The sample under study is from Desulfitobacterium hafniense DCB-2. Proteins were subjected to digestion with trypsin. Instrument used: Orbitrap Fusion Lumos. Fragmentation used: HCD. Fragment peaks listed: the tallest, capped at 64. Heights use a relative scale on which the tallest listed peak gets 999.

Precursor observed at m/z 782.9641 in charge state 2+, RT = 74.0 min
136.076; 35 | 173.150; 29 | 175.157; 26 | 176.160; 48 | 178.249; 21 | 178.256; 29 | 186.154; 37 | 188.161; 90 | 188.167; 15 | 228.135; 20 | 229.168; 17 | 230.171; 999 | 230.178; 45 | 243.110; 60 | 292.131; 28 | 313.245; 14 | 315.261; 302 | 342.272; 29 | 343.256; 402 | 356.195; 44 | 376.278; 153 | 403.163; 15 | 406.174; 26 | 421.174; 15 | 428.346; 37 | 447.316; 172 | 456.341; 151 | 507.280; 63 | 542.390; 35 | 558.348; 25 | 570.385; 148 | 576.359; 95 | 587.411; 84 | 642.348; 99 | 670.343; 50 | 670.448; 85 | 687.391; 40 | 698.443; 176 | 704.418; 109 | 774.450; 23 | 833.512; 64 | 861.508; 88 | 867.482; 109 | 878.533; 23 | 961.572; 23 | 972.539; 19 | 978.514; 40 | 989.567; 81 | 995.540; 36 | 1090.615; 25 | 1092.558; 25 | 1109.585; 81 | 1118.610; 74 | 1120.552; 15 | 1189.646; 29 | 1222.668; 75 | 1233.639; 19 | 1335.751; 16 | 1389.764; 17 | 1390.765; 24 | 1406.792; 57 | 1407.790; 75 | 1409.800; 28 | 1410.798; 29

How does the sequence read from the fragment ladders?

Precursor (2+) at m/z 782.9641: neutral mass 1563.914 Da.

The y series is read from the C-terminus and starts from water plus a proton (19.018):
y1 376.278: +357.260 = K(+229.16)
y2 447.316: +71.038 = A
y3 576.359: +129.043 = E
y4 704.418: +128.059 = Q
y5 867.482: +163.064 = Y
y6 995.540: +128.058 = Q
y7 1109.585: +114.045 = N
y8 1222.668: +113.083 = L/I
From: last y ion; to: whole peptide (MH+); difference: 342.25 = L/I with the terminal +229.16

Take a proton (1.007) as the start and read the b series from the N-terminus:
b1 343.256: +342.249 = L/I with the terminal +229.16
b2 456.341: +113.085 = L/I
b3 570.385: +114.044 = N
b4 698.443: +128.058 = Q
b5 861.508: +163.065 = Y
b6 989.567: +128.059 = Q
b7 1118.610: +129.043 = E
b8 1189.646: +71.036 = A
MH+ - H2O - last b ion: 357.26 = K(+229.16)

The match is the peptide (+229.16)-IINQYQEAK(+229.16). Its calculated mass is 1563.903 Da. The mass differences alone cannot distinguish L from I.

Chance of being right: 99%
Peak identities:
376.278: y1
447.316: y2
576.359: y3
704.418: y4
867.482: y5
995.540: y6
1109.585: y7
1222.668: y8
343.256: b1
456.341: b2
570.385: b3
698.443: b4
861.508: b5
989.567: b6
1118.610: b7
1189.646: b8
558.348: y3-18
687.391: y4-17
978.514: y6-17
1092.558: y7-17
972.539: b6-17
315.261: a1
428.346: a2
542.390: a3
670.448: a4
833.512: a5
961.572: a6
1090.615: a7
774.450: parent-17^2
228.135: int(IN)
243.110: int(NQ)
292.131: int(QY)
356.195: int(INQ)
403.163: int(YQE-18)
406.174: int(NQY)
421.174: int(YQE)
136.076: imm. Y
230.171: intact tag